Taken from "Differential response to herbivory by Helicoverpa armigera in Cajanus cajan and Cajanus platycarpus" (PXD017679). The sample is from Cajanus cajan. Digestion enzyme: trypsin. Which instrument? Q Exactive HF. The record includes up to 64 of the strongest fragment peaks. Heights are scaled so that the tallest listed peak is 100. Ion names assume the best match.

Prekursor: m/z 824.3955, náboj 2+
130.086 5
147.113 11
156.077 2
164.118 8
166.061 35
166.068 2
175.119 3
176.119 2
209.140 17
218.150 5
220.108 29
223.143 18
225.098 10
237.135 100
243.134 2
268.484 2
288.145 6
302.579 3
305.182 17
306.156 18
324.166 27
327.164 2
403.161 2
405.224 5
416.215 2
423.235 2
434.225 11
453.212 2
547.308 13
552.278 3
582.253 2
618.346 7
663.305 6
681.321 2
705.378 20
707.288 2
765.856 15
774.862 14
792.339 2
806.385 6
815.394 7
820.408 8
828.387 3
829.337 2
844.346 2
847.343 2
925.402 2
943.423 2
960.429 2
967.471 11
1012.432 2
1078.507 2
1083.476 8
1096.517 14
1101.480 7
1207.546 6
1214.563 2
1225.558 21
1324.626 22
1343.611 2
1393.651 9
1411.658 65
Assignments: {"130.086": "y1-NH3+", "147.113": "y1+", "209.140": "a2+", "218.150": "y2+", "225.098": "int HS", "237.135": "b2+", "243.134": "int LE", "305.182": "y3+", "306.156": "b3-H2O+", "324.166": "b3+", "405.224": "b4-H2O+", "416.215": "y4-H2O+", "423.235": "b4+", "434.225": "y4+", "453.212": "int HSVE", "547.308": "y5+", "552.278": "b5+", "618.346": "y6+", "663.305": "b6-H2O+", "681.321": "b6+", "705.378": "y7+", "765.856": "y14-H2O++", "774.862": "y14++", "815.394": "precursor-H2O++", "820.408": "y8+", "828.387": "b7+", "925.402": "b8-H2O+", "943.423": "b8+", "967.471": "y9+", "1012.432": "b9-H2O+", "1078.507": "y10-H2O+", "1083.476": "b10-H2O+", "1096.517": "y10+", "1101.480": "b10+", "1207.546": "y11-H2O+", "1214.563": "b11+", "1225.558": "y11+", "1324.626": "y12+", "1343.611": "b12+", "1393.651": "y13-H2O+", "1411.658": "y13+"}
Best hit: VHSVEEFDSALESAK (confidence 0.99)
Calculated monoisotopic mass: 1646.7788 Da
Precursor error: -1.4 ppm
Cleavages seen: 14 of 14
Source protein: Thioredoxin H-type 5 (KK1_033714, A0A151RQH2)
Order not shown by the fragments: none